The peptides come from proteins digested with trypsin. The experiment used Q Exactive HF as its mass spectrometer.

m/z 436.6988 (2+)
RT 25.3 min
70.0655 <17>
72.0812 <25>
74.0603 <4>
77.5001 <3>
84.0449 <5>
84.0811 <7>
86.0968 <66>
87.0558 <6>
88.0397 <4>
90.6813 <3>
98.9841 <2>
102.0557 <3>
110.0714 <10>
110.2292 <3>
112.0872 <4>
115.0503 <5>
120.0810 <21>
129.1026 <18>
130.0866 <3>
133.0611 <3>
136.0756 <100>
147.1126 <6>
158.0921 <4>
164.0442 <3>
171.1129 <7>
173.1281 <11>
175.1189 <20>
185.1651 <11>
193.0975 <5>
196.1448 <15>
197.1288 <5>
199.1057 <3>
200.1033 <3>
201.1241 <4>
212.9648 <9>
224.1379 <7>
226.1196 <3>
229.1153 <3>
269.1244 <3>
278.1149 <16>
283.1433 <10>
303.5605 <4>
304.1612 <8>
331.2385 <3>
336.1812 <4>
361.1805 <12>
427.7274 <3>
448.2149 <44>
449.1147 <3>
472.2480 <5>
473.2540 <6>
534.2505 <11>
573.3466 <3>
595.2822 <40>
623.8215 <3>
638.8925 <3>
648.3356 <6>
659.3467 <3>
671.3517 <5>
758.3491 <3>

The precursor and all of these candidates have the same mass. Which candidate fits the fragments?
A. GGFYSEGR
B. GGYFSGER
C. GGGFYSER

B fits best.

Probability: 99%
Identified fragments:
- 175.1189: y1
- 304.1612: y2
- 361.1805: y3
- 448.2149: y4
- 595.2822: y5
- 758.3491: y6
- 115.0503: b2
- 278.1149: b3
- 158.0921: y1-NH3
- 87.0558: a2
- 84.0449: immonium E-H2O
- 102.0557: immonium E
- 112.0872: immonium R-NH3
- 120.0810: immonium F
- 136.0756: immonium Y